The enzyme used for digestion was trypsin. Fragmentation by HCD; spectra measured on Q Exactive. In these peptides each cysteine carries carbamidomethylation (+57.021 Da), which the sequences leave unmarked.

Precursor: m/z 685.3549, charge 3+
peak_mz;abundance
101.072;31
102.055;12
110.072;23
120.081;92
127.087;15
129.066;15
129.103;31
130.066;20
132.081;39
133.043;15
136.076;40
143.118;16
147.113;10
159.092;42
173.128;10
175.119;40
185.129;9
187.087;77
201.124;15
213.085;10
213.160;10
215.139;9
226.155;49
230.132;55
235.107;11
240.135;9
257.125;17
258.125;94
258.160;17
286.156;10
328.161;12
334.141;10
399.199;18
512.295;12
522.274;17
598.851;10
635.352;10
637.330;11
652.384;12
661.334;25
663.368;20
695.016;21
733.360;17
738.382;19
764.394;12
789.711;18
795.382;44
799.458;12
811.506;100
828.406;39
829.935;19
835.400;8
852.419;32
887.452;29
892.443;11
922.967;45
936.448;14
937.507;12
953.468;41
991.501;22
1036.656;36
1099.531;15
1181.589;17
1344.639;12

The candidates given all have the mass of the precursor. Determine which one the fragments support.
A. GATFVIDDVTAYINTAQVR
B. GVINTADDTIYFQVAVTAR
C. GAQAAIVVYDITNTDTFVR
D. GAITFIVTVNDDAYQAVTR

Answer: C, GAQAAIVVYDITNTDTFVR. In terms of matched b and y ions, the counts are 3 for A, 1 for B, 11 for C and 2 for D.

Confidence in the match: 0.99
Identified fragments:
a2	101.072
imm(F)	120.081
b2	129.066
imm(Y)	136.076
y1	175.119
b3	257.125
b4	328.161
b5	399.199
y5	637.330
y6	738.382
y7-NH3	835.400
y7	852.419
y8-NH3	936.448
y8	953.468
y10	1181.589
y11	1344.639